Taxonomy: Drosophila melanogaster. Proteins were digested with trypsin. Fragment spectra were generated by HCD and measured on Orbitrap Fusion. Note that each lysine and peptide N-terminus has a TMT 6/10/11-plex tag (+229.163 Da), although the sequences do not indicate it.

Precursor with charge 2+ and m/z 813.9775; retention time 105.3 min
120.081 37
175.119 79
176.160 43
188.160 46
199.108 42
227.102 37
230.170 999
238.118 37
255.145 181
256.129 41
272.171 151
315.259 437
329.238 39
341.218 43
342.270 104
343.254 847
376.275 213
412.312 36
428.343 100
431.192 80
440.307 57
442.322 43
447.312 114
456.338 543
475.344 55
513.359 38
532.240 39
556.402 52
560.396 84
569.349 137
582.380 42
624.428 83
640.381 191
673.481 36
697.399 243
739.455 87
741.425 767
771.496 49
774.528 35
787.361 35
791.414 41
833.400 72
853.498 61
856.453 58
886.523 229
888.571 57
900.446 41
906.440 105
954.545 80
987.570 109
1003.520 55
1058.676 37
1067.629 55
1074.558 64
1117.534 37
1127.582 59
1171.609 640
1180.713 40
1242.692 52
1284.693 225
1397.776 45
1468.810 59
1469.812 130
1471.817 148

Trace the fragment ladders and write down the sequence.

The neutral mass of the precursor (m/z 813.9775, 2+) is 1625.940 Da.

Reading from the C-terminal end, the y series starts at water plus a proton (19.018):
y1 175.119: +156.101 = R
y2 272.171: +97.052 = P
y? 640.381: +368.210 = a gap, left open
y? 741.425: +101.044 = T
y? 856.453: +115.028 = D
y? 1003.520: +147.067 = F
y? 1074.558: +71.038 = A
y? 1171.609: +97.051 = P
y? 1284.693: +113.084 = L/I
What remains between the final y ion and the whole peptide (MH+)? 342.25 = L/I with the terminal +229.16

The b series is read from the N-terminus and starts from a proton (1.007):
b1 343.254: +342.247 = L/I with the terminal +229.16
b2 456.338: +113.084 = L/I
b4 624.428: +168.090 = a gap consistent with A + P
b5 771.496: +147.068 = F
b6 886.523: +115.027 = D
b7 987.570: +101.047 = T
b? 1242.692: +255.122 = a gap, left open
Spacing between the final b ion and MH+ minus water: 366.25 = a gap, left open

Given the precursor mass, the b ion at 1242.692 and the y ion at 272.171 break bonds that are 113.09 apart: L/I

The steps fix LLPAFDT[255.122 Da]LPR, where a mass stands for residues that they leave open. Any L could be I.

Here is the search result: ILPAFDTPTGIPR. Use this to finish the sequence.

Gap 255.122 -> PTG (255.122)
Peptide mass: 1625.934 Da (calculated).

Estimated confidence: firm, 99%
Matched peaks: 120.081 (imm(F)), 175.119 (y1), 199.108 (internal-TP), 230.170 (tag ion), 238.118 (internal-PTG-H2O), 255.145 (y2-NH3), 256.129 (internal-PTG), 272.171 (y2), 315.259 (a1), 343.254 (b1), 428.343 (a2), 431.192 (internal-PAFD), 456.338 (b2), 532.240 (internal-PAFDT), 624.428 (b4), 640.381 (y6), 741.425 (y7), 771.496 (b5), 856.453 (y8), 886.523 (b6), 987.570 (b7), 1003.520 (y9), 1074.558 (y10), 1171.609 (y11), 1242.692 (b10), 1284.693 (y12)